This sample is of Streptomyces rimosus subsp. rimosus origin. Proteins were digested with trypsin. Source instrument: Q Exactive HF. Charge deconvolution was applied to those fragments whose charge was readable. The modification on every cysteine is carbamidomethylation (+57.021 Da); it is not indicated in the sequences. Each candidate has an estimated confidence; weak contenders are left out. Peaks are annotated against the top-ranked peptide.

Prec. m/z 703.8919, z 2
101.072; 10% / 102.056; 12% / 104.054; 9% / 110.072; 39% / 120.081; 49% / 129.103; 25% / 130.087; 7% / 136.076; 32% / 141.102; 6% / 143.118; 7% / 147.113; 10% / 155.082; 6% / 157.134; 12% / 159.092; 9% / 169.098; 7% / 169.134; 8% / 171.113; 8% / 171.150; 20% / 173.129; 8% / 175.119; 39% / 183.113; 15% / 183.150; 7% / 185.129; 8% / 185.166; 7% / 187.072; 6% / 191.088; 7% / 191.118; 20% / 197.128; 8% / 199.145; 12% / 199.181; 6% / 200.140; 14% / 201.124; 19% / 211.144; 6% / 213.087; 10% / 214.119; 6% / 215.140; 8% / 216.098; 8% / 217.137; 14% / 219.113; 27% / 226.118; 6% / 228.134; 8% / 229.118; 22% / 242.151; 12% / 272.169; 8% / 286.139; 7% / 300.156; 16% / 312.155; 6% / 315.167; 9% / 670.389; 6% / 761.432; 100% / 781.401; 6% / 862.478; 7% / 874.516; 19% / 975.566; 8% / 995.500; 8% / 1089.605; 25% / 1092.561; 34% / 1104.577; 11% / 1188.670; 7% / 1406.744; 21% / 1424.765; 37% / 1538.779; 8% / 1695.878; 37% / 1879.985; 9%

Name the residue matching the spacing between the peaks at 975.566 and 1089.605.
The step is 114.039; asparagine (N) has residue mass 114.043 and matches it.

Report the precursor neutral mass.
1405.769 Da; that is (m/z − 1.00728) times 2.

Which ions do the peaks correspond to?
* 175.119 = y1 +R
* 761.432 = y7
* 874.516 = y8 +L
* 975.566 = y9 +T
* 1089.605 = y10 +N
* 1188.670 = y11 +V
* 219.113 = b2 +AF
* 191.118 = a2
* 315.167 = int. VNT
* 120.081 = imm. F

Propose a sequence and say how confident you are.
AFVNTLPFATGIR
Confidence: very strong